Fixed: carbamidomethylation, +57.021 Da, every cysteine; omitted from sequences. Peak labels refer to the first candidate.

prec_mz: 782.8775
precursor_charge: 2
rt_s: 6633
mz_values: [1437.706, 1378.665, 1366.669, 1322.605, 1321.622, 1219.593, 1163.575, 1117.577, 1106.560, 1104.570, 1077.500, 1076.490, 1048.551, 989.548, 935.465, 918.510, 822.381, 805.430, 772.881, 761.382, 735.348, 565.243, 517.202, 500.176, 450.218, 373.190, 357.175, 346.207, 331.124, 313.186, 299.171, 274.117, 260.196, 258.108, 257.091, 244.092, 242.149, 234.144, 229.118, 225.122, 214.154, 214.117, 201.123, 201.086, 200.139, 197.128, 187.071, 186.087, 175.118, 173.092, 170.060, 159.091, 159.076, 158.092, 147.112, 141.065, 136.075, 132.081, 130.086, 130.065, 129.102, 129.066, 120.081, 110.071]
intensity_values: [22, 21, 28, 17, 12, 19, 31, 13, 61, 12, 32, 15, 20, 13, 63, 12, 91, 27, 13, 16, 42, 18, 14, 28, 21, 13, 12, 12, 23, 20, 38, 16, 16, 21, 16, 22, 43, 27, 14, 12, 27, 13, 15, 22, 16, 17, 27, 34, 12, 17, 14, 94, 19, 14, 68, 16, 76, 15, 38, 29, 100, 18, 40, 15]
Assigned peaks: 147.11 y1 +K; 234.14 y2 +S; 450.22 y4 +SE; 565.24 y5 +D; 735.35 y7 +GL; 822.38 y8 +S; 935.47 y9 +L; 1048.55 y10 +L; 1163.58 y11 +D; 1378.67 y13 +SQ; 274.12 b2 +WS; 517.20 b4 +QD; 129.10 y1-H2O; 130.09 y1-NH3; 500.18 b4-NH3; 331.12 int(SQD); 357.18 int(QDL); 159.09 Imm-W
Rank 1: WSQDLLSGLDSESK (confident, 99%)
Chemical formula: C67H105N17O26 | Share of listed intensity explained: 42% | Backbone bonds with an ion: 11 of 13 | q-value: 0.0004 | Source protein: Zinc finger protein 185 with LIM domain (znf185, A0A671VRK1) | Residues: 726-739 | Protein's organism: Sparus aurata | Measured neutral mass: 1563.740 Da | Order not fixed by the main ion series: G8-L9, S11-E12

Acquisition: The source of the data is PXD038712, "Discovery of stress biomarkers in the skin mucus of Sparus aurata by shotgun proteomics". The sample was taken from Sparus aurata. Experimental condition: material: skin mucus; treatment: hypoxia. Peptides were generated by digestion with trypsin. Instrument | Q Exactive.